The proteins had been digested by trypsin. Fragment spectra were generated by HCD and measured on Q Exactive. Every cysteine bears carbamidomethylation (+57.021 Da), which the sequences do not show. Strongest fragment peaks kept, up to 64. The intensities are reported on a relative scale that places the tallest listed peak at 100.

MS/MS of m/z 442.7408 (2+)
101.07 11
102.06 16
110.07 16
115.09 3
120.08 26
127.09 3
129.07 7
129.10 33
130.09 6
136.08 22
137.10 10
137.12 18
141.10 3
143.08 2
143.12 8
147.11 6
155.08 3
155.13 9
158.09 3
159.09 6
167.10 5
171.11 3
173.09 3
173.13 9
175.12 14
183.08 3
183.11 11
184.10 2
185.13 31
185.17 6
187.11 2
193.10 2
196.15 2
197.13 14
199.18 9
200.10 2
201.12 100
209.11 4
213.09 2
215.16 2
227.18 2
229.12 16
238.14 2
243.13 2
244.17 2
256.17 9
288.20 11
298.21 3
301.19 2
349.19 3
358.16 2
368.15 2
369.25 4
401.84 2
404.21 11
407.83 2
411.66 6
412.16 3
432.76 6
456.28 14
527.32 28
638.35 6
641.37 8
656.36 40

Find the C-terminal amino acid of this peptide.
R, arginine.

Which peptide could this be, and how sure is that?
DLEASIAR(+10.01) - almost certain, 99%

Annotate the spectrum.
ion	m/z
imm. E	102.06
y1	185.13
a2	201.12
b2	229.12
y2	256.17
b3	358.16
y3	369.25
y4	456.28
y5	527.32
y6-H2O	638.35
y6	656.36

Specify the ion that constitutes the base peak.
The peak at m/z 201.12 is assigned to a2, which represents the first 2 residues (DL), charge 1+, minus CO.